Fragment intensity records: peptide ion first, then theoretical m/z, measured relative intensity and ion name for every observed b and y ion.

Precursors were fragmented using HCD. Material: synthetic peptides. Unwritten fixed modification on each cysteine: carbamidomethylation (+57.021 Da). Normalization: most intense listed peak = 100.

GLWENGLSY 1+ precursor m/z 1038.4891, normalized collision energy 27
• 171.113=8 "b2+"
• 182.081=3 "y1+"
• 269.113=30 "y2+"
• 357.192=83 "b3+"
• 382.197=6 "y3+"
• 439.219=5 "y4+"
• 486.235=65 "b4+"
• 553.262=33 "y5+"
• 600.278=68 "b5+"
• 657.299=84 "b6+"
• 682.304=30 "y6+"
• 770.383=100 "b7+"
• 857.415=46 "b8+"
• 868.384=43 "y7+"

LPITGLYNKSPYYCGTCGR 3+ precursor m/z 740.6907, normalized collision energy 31
• 175.119=4 "y1+"
• 211.144=63 "b2+"
• 232.140=4 "y2+"
• 324.228=8 "b3+"
• 355.639=3 "y6++"
• 392.171=5 "y3+"
• 425.276=5 "b4+"
• 482.297=12 "b5+"
• 544.311=3 "b10++"
• 550.240=31 "y5+"
• 567.229=24 "y9++"
• 595.381=5 "b6+"
• 610.745=6 "y10++"
• 674.792=7 "y11++"
• 710.271=47 "y6+"
• 731.814=8 "y12++"
• 758.445=2 "b7+"
• 813.345=12 "y13++"
• 869.887=5 "y14++"
• 872.488=2 "b8+"
• 873.334=47 "y7+"
• 898.398=20 "y15++"
• 948.922=51 "y16++"
• 1000.583=3 "b9+"
• 1005.464=19 "y17++"
• 1036.397=17 "y8+"
• 1053.990=7 "y18++"
• 1087.615=3 "b10+"
• 1133.450=100 "y9+"
• 1220.482=50 "y10+"
• 1348.577=8 "y11+"
• 1462.620=8 "y12+"
• 1625.683=2 "y13+"

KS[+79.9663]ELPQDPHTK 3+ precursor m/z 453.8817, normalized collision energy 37
• 147.113=11 "y1+"
• 193.113=4 "y3++"
• 241.640=34 "y4++"
• 248.160=30 "y2+"
• 296.101=5 "b2+"
• 385.219=41 "y3+"
• 411.709=6 "y7++"
• 425.143=5 "b3+"
• 482.272=100 "y4+"
• 538.227=21 "b4+"
• 597.299=9 "y5+"
• 725.358=9 "y6+"
• 822.410=9 "y7+"

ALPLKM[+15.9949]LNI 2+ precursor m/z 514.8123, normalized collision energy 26
• 132.102=2 "y1+"
• 185.128=8 "b2+"
• 246.145=1 "y2+"
• 422.752=100 "y7++"
• 634.359=4 "y5+"
• 747.443=2 "y6+"
• 844.496=24 "y7+"

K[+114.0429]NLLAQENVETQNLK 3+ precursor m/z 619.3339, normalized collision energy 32
• 147.113=13 "y1+"
• 260.197=11 "y2+"
• 292.182=4 "b4++"
• 302.177=2 "y5++"
• 327.700=8 "b5++"
• 357.188=11 "b2+"
• 374.240=29 "y3+"
• 391.730=3 "b6++"
• 416.232=1 "y7++"
• 456.251=5 "b7++"
• 470.272=42 "b3+"
• 502.298=15 "y4+"
• 513.272=3 "b8++"
• 562.807=5 "b9++"
• 583.356=53 "b4+"
• 603.346=70 "y5+"
• 627.328=6 "b10++"
• 654.393=45 "b5+"
• 732.389=100 "y6+"
• 782.452=21 "b6+"
• 831.457=27 "y7+"
• 911.495=12 "b7+"
• 945.500=21 "y8+"
• 1025.537=10 "b8+"
• 1074.543=11 "y9+"
• 1202.601=1 "y10+"